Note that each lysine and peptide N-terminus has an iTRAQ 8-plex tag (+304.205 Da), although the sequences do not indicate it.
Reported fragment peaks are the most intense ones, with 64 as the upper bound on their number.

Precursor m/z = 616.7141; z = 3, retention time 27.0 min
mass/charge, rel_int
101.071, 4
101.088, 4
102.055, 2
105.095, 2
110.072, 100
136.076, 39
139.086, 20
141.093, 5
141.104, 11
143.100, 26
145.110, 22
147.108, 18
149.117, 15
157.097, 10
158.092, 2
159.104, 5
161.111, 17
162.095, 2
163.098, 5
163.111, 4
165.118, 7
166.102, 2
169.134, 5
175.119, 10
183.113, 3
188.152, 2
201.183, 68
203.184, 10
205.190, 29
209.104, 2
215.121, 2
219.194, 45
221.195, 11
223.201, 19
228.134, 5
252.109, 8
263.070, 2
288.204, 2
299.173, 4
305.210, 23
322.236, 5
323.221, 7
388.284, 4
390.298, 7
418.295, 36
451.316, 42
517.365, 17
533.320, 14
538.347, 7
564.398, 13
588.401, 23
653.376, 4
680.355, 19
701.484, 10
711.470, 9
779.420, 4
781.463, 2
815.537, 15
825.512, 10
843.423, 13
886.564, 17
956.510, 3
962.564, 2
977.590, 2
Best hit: IVALNAHNFLK
Probability: 99%
PTMs: only the fixed ones; Precursor mass error: -2.0 ppm; Matched intensity: 38%; Cleavages seen: 10 of 10; Organism: Acanthochromis polyacanthus
Peaks accounted for: y1 = 451.316, y2 = 564.398, y3 = 711.470, y4 = 825.512, y5 = 962.564, b1 = 418.295, b2 = 517.365, b3 = 588.401, b4 = 701.484, b5 = 815.537, b6 = 886.564, a1 = 390.298, internal ALN = 299.173, imm. H = 110.072, intact tag = 305.210

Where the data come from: Species: Acanthochromis polyacanthus. Recorded for this sample: material: whole brain; time: juvenile, 5 weeks old; extract: protein, tryptic peptides, SCX fractionated; mixed channels: control and elevated CO2 (short-term, long-term, inter-generational) for sensitive and tolerant parental phenotypes. For digestion, trypsin was used. Measured on Q Exactive HF.